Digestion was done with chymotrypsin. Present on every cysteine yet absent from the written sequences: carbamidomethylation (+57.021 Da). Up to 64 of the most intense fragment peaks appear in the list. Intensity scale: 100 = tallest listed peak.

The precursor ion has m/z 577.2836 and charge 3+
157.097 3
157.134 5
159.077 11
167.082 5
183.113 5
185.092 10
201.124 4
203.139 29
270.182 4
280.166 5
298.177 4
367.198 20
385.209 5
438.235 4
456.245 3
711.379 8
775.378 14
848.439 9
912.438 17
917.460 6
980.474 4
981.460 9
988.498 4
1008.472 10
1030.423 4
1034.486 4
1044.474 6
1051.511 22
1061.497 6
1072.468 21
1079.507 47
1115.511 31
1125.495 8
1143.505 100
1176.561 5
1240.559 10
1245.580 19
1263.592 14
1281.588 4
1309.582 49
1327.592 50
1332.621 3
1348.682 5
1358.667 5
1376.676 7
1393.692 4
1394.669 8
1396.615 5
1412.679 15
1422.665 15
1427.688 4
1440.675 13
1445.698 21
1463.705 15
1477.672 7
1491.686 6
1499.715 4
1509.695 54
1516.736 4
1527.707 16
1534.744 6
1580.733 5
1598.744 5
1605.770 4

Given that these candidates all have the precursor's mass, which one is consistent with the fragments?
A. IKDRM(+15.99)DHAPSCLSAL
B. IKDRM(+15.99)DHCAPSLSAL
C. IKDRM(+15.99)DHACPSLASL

B.

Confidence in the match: very high
Fragment assignments:
- y2, 203.14
- b6, 775.38
- b7, 912.44
- b8, 1072.47
- b9, 1143.51
- b10, 1240.56
- b11, 1327.59
- b12, 1440.68
- b13, 1527.71
- b14, 1598.74
- b6-64, 711.38
- b7-64, 848.44
- b8-64, 1008.47
- b9-64, 1079.51
- b9-18, 1125.50
- b10-64, 1176.56
- b11-64, 1263.59
- b11-18, 1309.58
- b12-64, 1376.68
- b12-18, 1422.67
- b13-64, 1463.71
- b13-18, 1509.70
- b14-64, 1534.74
- b14-18, 1580.73
- a8, 1044.47
- a9, 1115.51
- a12, 1412.68
- a13, 1499.72
- internal PS-28, 157.10
- internal SA, 159.08
- internal PS-18, 167.08
- internal SL-18, 183.11
- internal PS, 185.09
- internal SL, 201.12
- internal PSL-18, 280.17
- internal PSL, 298.18
- internal PSLS, 385.21
- internal PSLSA, 456.25